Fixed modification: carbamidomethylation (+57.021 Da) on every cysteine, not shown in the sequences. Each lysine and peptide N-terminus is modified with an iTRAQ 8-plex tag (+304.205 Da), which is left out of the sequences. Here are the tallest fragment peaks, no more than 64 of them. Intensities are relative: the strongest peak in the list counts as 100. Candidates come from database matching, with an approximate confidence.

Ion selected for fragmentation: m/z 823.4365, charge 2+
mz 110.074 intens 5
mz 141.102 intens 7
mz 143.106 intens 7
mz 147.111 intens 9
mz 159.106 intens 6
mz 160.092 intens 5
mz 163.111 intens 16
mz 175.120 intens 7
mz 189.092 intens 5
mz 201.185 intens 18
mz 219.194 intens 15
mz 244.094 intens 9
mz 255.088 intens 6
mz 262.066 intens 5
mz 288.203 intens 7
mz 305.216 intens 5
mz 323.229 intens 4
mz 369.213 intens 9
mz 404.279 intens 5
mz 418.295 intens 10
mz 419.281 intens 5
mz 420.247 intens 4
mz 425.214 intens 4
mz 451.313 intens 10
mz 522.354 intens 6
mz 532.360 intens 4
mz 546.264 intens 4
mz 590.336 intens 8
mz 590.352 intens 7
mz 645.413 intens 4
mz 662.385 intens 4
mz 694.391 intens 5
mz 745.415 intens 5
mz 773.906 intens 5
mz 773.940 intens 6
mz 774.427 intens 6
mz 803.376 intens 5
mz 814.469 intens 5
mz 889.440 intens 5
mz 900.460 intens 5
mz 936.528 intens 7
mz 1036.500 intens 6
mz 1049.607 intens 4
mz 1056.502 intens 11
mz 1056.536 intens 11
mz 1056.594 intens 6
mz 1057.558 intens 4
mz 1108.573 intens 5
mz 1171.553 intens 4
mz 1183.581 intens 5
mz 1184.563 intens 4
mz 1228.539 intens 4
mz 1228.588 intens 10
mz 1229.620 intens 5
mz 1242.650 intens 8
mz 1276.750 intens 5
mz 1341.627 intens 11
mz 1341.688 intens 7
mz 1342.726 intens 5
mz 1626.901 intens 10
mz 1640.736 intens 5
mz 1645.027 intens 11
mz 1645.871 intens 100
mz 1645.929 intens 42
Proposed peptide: LGN[Deamidated]GVQAYISYR [medium, 80%]; or other [very low, 20%]
Measured neutral mass: 1644.858 Da
Ions assigned:
- parent, 1645.871
- y9, 1056.536
- b1, 418.295
- y11, 1228.588
- b3, 590.352
- y1, 175.120
- y7, 900.460
- b8, 1108.573
- y3, 425.214
- y10, 1171.553

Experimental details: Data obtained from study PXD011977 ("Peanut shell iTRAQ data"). Taxon: Arachis hypogaea. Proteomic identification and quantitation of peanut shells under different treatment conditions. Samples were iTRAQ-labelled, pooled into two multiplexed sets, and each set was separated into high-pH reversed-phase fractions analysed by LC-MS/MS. Sample details: run type: fraction series; material: shell; extract: high-pH reversed-phase peptide fraction; itraq channels: mixed treatment conditions. The digestion used trypsin. The instrument in this experiment was TripleTOF 5600.